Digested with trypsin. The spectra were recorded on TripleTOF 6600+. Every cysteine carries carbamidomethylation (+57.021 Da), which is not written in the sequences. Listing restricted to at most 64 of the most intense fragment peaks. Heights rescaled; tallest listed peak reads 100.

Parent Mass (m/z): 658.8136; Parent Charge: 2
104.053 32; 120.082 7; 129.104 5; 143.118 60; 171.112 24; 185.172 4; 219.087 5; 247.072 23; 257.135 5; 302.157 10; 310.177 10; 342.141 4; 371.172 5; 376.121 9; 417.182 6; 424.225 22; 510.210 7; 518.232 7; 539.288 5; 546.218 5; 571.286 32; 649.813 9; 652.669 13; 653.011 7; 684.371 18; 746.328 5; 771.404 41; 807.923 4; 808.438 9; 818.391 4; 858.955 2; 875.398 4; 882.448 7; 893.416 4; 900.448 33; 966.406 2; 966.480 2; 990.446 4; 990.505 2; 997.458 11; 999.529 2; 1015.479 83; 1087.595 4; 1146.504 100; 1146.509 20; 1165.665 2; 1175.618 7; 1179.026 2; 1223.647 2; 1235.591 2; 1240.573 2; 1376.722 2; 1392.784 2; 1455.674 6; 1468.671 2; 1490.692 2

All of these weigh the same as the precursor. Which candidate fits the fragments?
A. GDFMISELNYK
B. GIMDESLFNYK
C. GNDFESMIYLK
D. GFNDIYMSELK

(B)

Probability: 99%
Labelled peaks: 104.053 [immonium M] | 120.082 [immonium F] | 129.104 [y1-H2O] | 143.118 [a2] | 171.112 [b2] | 302.157 [b3] | 310.177 [y2] | 376.121 [internal MDE] | 417.182 [b4] | 424.225 [y3] | 518.232 [a5] | 546.218 [b5] | 571.286 [y4] | 649.813 [parent-H2O^2] | 684.371 [y5] | 746.328 [b7] | 771.404 [y6] | 875.398 [b8-H2O] | 882.448 [y7-H2O] | 893.416 [b8] | 900.448 [y7] | 997.458 [y8-H2O] | 1015.479 [y8] | 1146.509 [y9]